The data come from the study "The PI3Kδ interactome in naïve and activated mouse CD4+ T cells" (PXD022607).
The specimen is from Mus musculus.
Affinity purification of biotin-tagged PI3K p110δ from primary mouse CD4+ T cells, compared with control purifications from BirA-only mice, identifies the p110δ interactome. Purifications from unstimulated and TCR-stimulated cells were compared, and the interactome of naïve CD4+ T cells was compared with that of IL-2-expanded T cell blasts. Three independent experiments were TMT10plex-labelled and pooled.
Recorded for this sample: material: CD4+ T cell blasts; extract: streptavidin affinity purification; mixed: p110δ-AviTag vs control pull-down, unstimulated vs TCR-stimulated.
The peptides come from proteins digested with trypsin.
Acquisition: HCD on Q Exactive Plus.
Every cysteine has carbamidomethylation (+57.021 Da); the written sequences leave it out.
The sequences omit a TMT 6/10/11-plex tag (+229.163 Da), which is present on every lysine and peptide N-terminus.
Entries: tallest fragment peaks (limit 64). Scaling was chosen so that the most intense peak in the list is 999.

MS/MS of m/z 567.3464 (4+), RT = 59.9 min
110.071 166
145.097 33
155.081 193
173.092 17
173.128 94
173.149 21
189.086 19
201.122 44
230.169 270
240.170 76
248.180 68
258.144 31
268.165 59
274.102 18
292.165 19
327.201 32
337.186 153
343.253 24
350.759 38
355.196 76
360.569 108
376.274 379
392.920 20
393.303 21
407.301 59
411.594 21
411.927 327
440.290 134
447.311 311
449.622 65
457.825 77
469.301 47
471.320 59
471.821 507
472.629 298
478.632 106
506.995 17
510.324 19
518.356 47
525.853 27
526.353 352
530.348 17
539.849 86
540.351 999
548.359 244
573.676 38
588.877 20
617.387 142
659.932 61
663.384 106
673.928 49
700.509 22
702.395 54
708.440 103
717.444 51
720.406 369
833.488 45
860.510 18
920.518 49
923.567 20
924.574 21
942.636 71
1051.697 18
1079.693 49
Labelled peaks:
376.274,y1
447.311,y2
548.359,y3
663.384,y4
720.406,y5
833.488,y6
920.518,y7
343.253,b1
700.509,b2
350.759,b2++
407.301,b3++
942.636,b4
471.821,b4++
1079.693,b5
540.351,b5++
360.569,b5+++
588.877,b6++
392.920,b6+++
617.387,b7++
411.927,b7+++
673.928,b8++
449.622,b8+++
717.444,b9++
478.632,b9+++
573.676,b12+++
530.348,y3-H2O
702.395,y5-H2O
708.440,b9-H2O++
1051.697,a5
145.097,internal TA-CO
155.081,internal PG
173.092,internal TA
173.128,internal LS-CO
201.122,internal LS
258.144,internal GLS
268.165,internal PGL
274.102,internal GDT
355.196,internal PGLS
110.071,Imm-H
230.169,intact tag
Candidates, best first:
#1 IKIEHPGLSIGDTAK (almost certain, 99%)
Modified residues: only the fixed ones; Chemical formula: C94[13C]12H179N22[15N]3O28; Monoisotopic mass: 2265.3665 Da; Bond coverage: 14 of 14; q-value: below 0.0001; Organism: Mus musculus; Observed mass: 2265.356 Da; Residues the ladder does not order: none